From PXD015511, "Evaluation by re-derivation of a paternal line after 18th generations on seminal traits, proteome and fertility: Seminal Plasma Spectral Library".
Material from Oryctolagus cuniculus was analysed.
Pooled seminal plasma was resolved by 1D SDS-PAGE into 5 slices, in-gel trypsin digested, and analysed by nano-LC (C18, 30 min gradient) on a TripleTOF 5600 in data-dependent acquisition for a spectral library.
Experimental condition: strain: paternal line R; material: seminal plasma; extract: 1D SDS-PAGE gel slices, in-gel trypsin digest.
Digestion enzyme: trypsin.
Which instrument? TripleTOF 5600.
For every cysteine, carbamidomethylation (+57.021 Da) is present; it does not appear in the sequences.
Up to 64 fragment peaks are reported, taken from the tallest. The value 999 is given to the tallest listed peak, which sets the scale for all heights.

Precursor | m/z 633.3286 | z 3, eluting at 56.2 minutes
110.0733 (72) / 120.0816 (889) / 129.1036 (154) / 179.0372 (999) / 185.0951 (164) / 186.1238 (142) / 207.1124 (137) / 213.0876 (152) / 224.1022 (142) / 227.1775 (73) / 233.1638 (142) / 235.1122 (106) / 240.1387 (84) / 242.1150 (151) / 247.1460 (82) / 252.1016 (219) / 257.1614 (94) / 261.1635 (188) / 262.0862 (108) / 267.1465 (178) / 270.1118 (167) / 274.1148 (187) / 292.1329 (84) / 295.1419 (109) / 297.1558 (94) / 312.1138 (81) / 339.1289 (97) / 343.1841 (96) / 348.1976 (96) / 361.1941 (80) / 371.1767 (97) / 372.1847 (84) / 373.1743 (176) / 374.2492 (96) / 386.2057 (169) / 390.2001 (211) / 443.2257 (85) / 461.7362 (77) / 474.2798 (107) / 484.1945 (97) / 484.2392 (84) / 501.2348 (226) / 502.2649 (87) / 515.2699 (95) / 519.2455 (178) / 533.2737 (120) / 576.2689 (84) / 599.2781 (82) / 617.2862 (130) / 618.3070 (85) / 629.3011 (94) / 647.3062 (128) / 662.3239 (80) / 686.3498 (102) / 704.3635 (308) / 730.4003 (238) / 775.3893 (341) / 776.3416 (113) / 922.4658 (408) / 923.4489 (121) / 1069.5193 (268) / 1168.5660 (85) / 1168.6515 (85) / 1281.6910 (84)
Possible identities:
1. DPGSFLLVFFAGKEQDK, almost certain
PTMs: none
Elemental formula: C89H132N20O26
Monoisotopic mass: 1896.9622 Da
Matched intensity: 53%
Bond coverage: 9 of 16
Protein match: Alpha-1-acid glycoprotein (ORM1, P25227)
Observed mass: 1896.964 Da
Assigned peaks: 120.0816 -> imm. F, 922.4658 -> y8, 775.3893 -> y7, 704.3635 -> y6, 1069.5193 -> y9, 501.2348 -> y4-H2O, 252.1016 -> b3-H2O, 390.2001 -> y3, 519.2455 -> y4, 373.1743 -> y3-NH3, 386.2057 -> int KEQ, 270.1118 -> b3, 185.0951 -> a2, 129.1036 -> y1-H2O, 213.0876 -> b2, 242.1150 -> a3, 186.1238 -> int GK, 617.2862 -> b6, 686.3498 -> y6-H2O, 339.1289 -> b4-H2O, 257.1614 -> int AGK, 502.2649 -> int PGSFL, 443.2257 -> int GKEQ, 372.1847 -> y3-H2O, 1281.6910 -> y11, 599.2781 -> b6-H2O, 247.1460 -> int VF, 461.7362 -> y8++, 227.1775 -> int LL